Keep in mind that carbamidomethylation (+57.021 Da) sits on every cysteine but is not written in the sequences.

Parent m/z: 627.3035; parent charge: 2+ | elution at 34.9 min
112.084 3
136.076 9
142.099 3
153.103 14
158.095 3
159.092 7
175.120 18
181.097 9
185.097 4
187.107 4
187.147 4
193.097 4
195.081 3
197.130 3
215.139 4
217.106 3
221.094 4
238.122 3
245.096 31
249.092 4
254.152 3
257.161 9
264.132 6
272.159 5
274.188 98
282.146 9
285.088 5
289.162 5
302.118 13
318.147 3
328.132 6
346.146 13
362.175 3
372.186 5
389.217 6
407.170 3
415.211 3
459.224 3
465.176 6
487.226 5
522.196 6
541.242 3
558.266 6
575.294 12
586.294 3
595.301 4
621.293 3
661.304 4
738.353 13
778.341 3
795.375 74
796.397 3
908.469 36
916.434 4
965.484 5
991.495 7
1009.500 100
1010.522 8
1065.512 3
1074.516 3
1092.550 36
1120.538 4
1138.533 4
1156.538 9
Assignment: PM(+15.99)TLGYWDVR
ID confidence: 99%
Calculated mass: 1252.5910 Da
Share of listed intensity explained: 83%
Bond coverage: 9 of 9
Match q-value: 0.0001
Peak identities:
112.084 3 ?
136.076 9 Imm-Y
142.099 3 ?
153.103 14 ?
158.095 3 y1-NH3
159.092 7 Imm-W
175.120 18 y1
181.097 9 b2-CH4SO
185.097 4 ?
187.107 4 ?
187.147 4 ?
193.097 4 GY-CO internal
195.081 3 ?
197.130 3 TL-H2O internal
215.139 4 TL internal
217.106 3 ?
221.094 4 GY internal
238.122 3 ?
245.096 31 b2
249.092 4 M(+15.99)T internal
254.152 3 TLG-H2O internal
257.161 9 y2-NH3
264.132 6 ?
272.159 5 TLG internal
274.188 98 y2
282.146 9 b3-CH4SO
285.088 5 ?
289.162 5 ?
302.118 13 ?
318.147 3 a3
328.132 6 b3-H2O
346.146 13 b3
362.175 3 M(+15.99)TL internal
372.186 5 y3-NH3
389.217 6 y3
407.170 3 GYW internal
415.211 3 ?
459.224 3 b4
465.176 6 YWD internal
487.226 5 ?
522.196 6 GYWD internal
541.242 3 ?
558.266 6 y4-NH3
575.294 12 y4
586.294 3 ?
595.301 4 precursor-CH4SO++
621.293 3 ?
661.304 4 b6-H2O
738.353 13 y5
778.341 3 y6-NH3
795.375 74 y6
796.397 3 ?
908.469 36 y7
916.434 4 ?
965.484 5 ?
991.495 7 y8-H2O
1009.500 100 y8
1010.522 8 ?
1065.512 3 ?
1074.516 3 ?
1092.550 36 y9-CH4SO
1120.538 4 ?
1138.533 4 y9-H2O
1156.538 9 y9

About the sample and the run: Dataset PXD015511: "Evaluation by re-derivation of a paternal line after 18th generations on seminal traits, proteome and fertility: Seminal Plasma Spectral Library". Sample organism: Oryctolagus cuniculus. Proteolysis: trypsin. Which instrument? TripleTOF 5600.